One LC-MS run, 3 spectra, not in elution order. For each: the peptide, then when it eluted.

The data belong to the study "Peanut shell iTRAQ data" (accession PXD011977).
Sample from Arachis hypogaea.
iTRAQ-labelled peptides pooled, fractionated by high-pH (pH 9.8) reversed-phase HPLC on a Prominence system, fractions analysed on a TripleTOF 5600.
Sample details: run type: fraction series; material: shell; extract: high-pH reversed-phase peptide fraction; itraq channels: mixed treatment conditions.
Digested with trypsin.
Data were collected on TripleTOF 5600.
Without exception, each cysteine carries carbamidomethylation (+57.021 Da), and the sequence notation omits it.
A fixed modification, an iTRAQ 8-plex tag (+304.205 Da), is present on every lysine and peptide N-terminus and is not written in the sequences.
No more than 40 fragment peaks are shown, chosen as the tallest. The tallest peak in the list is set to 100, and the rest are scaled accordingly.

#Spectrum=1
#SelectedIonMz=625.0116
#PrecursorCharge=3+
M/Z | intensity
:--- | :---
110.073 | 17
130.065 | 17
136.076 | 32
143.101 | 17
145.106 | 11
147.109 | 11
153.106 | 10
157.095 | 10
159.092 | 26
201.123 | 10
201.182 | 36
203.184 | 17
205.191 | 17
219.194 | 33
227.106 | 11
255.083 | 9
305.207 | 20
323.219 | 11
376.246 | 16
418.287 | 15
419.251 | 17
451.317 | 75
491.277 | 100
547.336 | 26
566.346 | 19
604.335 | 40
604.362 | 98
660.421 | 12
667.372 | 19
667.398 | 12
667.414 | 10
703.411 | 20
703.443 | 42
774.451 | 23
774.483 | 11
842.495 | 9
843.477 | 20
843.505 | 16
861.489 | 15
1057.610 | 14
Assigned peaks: 201.123 int(SL) | 376.246 b1 | 451.317 y1 | 491.277 b2 | 566.346 y2 | 604.362 b3 | 667.398 y3 | 774.451 b5 | 843.477 b6-H2O | 861.489 b6 | 1057.610 b8-H2O
Candidates, best first:
- ADLVASLTMTDK 99%
Recorded at 36.2 min

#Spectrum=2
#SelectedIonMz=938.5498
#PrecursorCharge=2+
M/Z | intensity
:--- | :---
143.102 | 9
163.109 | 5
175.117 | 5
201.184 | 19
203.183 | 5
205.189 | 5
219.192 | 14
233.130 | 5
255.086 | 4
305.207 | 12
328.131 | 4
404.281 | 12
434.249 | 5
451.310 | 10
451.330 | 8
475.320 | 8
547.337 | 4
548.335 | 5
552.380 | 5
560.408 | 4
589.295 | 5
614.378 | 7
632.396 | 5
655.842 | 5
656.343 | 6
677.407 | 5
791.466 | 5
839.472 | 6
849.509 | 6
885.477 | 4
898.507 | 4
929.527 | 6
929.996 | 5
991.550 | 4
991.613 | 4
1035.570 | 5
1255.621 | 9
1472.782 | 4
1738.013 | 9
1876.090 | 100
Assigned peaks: 404.281 b1 | 451.310 y1 | 475.320 b2 | 560.408 a3 | 614.378 y2 | 849.509 b5 | 898.507 y5 | 929.527 precursor-H2O++ | 1035.570 b7 | 1472.782 y10
Candidates, best first:
- VALNFEGVQYK 99%
Recorded at 26.8 min

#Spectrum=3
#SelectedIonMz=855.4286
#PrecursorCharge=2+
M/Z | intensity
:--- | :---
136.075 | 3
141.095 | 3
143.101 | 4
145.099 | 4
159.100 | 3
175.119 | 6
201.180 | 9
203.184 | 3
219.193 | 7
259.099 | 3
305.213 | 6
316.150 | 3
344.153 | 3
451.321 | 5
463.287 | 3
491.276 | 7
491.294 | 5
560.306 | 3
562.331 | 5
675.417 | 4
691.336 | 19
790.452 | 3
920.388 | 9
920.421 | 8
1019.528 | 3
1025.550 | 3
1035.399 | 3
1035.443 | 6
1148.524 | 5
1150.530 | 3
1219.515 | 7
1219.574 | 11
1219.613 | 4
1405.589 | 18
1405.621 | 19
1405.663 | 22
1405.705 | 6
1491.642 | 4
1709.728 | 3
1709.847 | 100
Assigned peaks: 175.119 y1 | 305.213 intact tag | 491.294 b1 | 560.306 y4 | 562.331 b2 | 675.417 b3 | 691.336 y5 | 790.452 b4 | 920.388 y7 | 1019.528 b6 | 1035.443 y8 | 1148.524 y9 | 1150.530 b7 | 1219.574 y10 | 1709.847 precursor
Candidates, best first:
- WAIDNDMWQAR 99%
Recorded at 33.1 min